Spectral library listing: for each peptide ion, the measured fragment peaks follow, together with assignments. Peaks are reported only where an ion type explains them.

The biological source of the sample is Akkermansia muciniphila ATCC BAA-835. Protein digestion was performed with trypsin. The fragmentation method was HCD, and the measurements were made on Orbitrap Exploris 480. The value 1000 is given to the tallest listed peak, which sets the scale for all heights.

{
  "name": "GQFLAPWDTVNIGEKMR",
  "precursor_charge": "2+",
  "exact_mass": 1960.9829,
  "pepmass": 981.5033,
  "peakList": [[1445.72, 1000, "y12"], [723.36, 473, "y12²⁺"], [333.16, 336, "b3"], [186.09, 204, "b2"], [1516.76, 193, "y13"], [758.88, 157, "y13²⁺"], [1047.56, 152, "y9"], [1162.59, 135, "y10"], [446.24, 114, "b4"], [517.28, 104, "b5"], [847.45, 94, "y7"], [620.32, 88, "y5"], [489.28, 81, "a5"], [261.16, 69, "int. FL"], [1348.66, 68, "y11"], [500.25, 54, "b5-NH3"], [418.25, 49, "a4"], [946.51, 49, "y8"], [120.08, 45, "imm(F)"], [399.16, 44, "int. PWD"], [233.16, 44, "int. FL-CO"], [1428.70, 38, "y12-NH3"], [434.25, 37, "y3"], [733.40, 37, "y6"], [175.12, 34, "y1"], [332.20, 34, "int. FLA"], [714.36, 34, "y12-H2O²⁺"], [169.06, 33, "b2-NH3"], [1629.84, 30, "y14"], [674.84, 30, "y11²⁺"], [815.43, 30, "y14²⁺"], [888.95, 28, "y15²⁺"], [284.14, 24, "int. PW"], [1427.72, 23, "y12-H2O"], [101.07, 23, "imm(Q)"], [256.14, 22, "int. PW-CO"], [429.21, 22, "b4-NH3"], [159.09, 17, "imm(W)"], [1145.56, 16, "y10-NH3"]]
}
P(correct): 0.99

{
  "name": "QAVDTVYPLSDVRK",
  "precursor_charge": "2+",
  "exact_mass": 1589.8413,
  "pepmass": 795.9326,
  "peakList": [[814.48, 1000, "y7"], [977.54, 820, "y8"], [787.42, 491, "prec-NH3²⁺"], [786.92, 317, "prec-H2O²⁺"], [402.28, 311, "y3"], [1292.68, 299, "y11"], [200.10, 250, "b2"], [498.22, 237, "b5-NH3"], [299.17, 206, "b3"], [1076.61, 204, "y9"], [1177.66, 193, "y10"], [1392.75, 167, "y12+i"], [172.11, 145, "a2"], [1391.75, 136, "y12"], [396.19, 122, "b4-H2O"], [129.10, 119, "y1-H2O"], [497.24, 105, "b5-H2O"], [596.31, 102, "b6-H2O"], [282.14, 86, "b3-NH3"], [182.09, 83, "b2-H2O"], [515.25, 82, "b5"], [597.29, 66, "b6-NH3"], [414.20, 66, "b4"], [604.34, 65, "y5"], [298.14, 62, "int. VDT-H2O"], [759.37, 62, "b7-H2O"], [397.17, 61, "b4-NH3"], [614.32, 60, "b6"], [281.16, 59, "b3-H2O"], [316.15, 54, "int. VDT"], [960.53, 52, "y8-H2O+i"], [722.88, 47, "b13²⁺"], [147.11, 46, "y1"], [959.53, 44, "y8-H2O"], [101.07, 39, "a1"], [261.12, 38, "int. YP"]]
}
P(correct): 0.99

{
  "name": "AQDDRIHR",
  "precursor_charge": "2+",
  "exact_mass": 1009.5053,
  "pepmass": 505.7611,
  "peakList": [[175.12, 1000, "y1"], [348.70, 728, "y5²⁺"], [836.40, 514, "b7"], [291.19, 443, "y4²⁺"], [794.39, 319, "y6-NH3"], [496.76, 292, "prec-H2O²⁺"], [110.07, 224, "imm(H)"], [808.40, 164, "a7"], [200.10, 121, "b2"], [425.26, 104, "y3"], [183.08, 99, "b2-NH3"], [312.18, 89, "y2"], [699.35, 83, "b6"], [158.09, 71, "y1-NH3"], [112.09, 69, "imm(R-NH3)"], [679.36, 61, "y5-NH3"]]
}
P(correct): 0.99

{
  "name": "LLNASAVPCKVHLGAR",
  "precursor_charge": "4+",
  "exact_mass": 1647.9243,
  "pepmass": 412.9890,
  "peakList": [[490.78, 1000, "y9²⁺"], [553.32, 365, "y5"], [980.54, 240, "y9"], [442.25, 212, "y8²⁺"], [199.18, 210, "a2"], [327.52, 208, "y9³⁺"], [652.39, 207, "y6"], [175.12, 190, "y1"], [416.26, 136, "y4"], [883.50, 136, "y8"], [158.09, 122, "y1-NH3"], [540.31, 118, "y10²⁺"], [390.75, 110, "y7²⁺"], [428.23, 93, "int. VPCK"], [227.18, 90, "b2"], [619.34, 80, "y12²⁺"], [780.49, 71, "y7"], [552.32, 71, "b6-H2O"], [303.18, 58, "y3"], [654.86, 56, "y13²⁺"], [481.28, 50, "b5-H2O"]]
}
P(correct): 0.99

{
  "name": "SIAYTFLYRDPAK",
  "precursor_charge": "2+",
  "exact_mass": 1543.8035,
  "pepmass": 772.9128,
  "peakList": [[1110.59, 1000, "y9"], [315.20, 987, "y3"], [173.13, 953, "a2"], [1230.61, 915, "b10"], [201.12, 808, "b2"], [1009.55, 750, "y8"], [272.16, 660, "b3"], [1344.69, 591, "y11"], [862.48, 507, "y7"], [1273.66, 490, "y10"], [672.85, 489, "y11²⁺"], [749.39, 457, "y6"], [147.11, 297, "y1"], [637.33, 284, "y10²⁺"], [586.33, 194, "y5"], [136.08, 187, "imm(Y)"], [129.10, 155, "y1-H2O"], [1398.71, 141, "b12"], [130.09, 133, "y1-NH3"], [555.80, 132, "y9²⁺"], [207.11, 124, "int. AY-CO"], [218.15, 119, "y2"], [992.52, 114, "y8-NH3"], [336.16, 106, "int. AYT"], [235.11, 94, "int. AY"], [407.23, 89, "a4"], [435.22, 85, "b4"], [1115.59, 83, "b9"], [1092.58, 73, "y9-H2O"]]
}
P(correct): 0.99